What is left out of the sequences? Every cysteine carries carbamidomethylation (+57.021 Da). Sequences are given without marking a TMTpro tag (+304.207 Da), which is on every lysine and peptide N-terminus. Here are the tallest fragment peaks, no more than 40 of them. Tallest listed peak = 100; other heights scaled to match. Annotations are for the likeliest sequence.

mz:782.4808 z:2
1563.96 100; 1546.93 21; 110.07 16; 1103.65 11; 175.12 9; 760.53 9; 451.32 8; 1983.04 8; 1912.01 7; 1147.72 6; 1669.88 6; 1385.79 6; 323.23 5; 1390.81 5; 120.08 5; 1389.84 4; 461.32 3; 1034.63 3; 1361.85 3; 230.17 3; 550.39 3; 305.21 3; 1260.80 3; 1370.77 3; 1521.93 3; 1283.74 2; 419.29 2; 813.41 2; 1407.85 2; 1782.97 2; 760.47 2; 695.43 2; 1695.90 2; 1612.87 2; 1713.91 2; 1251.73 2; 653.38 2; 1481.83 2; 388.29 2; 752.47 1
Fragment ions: 175.12 [y1]; 1103.65 [y9]; 461.32 [b1]; 1034.63 [b6]; 1147.72 [b7]; 1260.80 [b8]; 1389.84 [b9]; 695.43 [b9^2+]; 1361.85 [a9]; 1563.96 [p]; 305.21 [tag ion]
Shortlist:
1. RPYTVILIER	90%
Chemical formula: C66[13C]7H123N17[15N]2O18 | Explained intensity: 53% | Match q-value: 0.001 | Source protein: Ribosome maturation protein SBDS (Sbds, Q5RK30) | Protein positions: 126-135 | Species: Rattus norvegicus

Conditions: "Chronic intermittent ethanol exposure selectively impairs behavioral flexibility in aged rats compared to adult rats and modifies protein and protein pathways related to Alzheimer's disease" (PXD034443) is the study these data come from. organism=Rattus norvegicus. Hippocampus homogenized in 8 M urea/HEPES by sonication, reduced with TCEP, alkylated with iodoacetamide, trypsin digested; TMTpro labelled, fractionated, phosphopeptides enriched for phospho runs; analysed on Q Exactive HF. Experimental condition: material: hippocampus; time: young adult (8 weeks old at start); tmt mix: ethanol gavage and water gavage rats; fraction: 10. Cleaved with trypsin. The spectra were recorded on Q Exactive HF.